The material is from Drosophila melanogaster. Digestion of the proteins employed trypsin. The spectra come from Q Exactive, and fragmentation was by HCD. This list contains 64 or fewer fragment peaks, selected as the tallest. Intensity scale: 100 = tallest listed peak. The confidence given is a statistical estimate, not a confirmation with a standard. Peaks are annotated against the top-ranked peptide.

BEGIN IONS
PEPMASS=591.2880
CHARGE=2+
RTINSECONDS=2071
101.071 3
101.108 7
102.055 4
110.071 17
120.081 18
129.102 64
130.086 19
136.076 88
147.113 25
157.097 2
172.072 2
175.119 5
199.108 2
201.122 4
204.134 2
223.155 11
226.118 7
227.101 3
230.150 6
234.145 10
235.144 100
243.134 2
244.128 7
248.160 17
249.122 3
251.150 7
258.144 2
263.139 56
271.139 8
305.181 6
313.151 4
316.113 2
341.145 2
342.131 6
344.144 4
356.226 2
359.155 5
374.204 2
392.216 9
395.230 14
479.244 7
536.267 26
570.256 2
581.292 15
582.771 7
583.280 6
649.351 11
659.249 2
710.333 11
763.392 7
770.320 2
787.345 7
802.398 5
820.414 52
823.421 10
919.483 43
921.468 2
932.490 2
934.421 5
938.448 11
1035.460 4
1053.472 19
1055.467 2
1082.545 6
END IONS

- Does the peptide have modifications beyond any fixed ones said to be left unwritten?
  No modifications to list.

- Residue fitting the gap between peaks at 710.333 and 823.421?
  Observed 113.088, residue mass 113.084, matched to leucine or isoleucine (L/I).

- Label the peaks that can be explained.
  101.11 a1+ | 102.06 immonium E | 120.08 immonium F | 129.10 y1-H2O+ | 130.09 y1-NH3+ | 147.11 y1+ | 226.12 b2-H2O+ | 227.10 b2-NH3+ | 230.15 y2-H2O+ | 244.13 b2+ | 248.16 y2+ | 316.11 int(EGE) | 341.15 b3-H2O+ | 342.13 b3-NH3+ | 344.14 int(DDL) | 359.16 b3+ | 395.23 y3+ | 581.29 y5+ | 582.77 precursor-NH3++ | 583.28 b5-H2O+ | 710.33 y6+ | 770.32 b7-NH3+ | 787.35 b7+ | 823.42 y7+ | 934.42 b8+ | 938.45 y8+ | 1035.46 b9+ | 1053.47 y9+

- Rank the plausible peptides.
  KDDLEGEFTK (0.99)

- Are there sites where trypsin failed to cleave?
  1 altogether: after K1.

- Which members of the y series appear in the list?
  y1, y2, y3, y5, y6, y7, y8 and y9.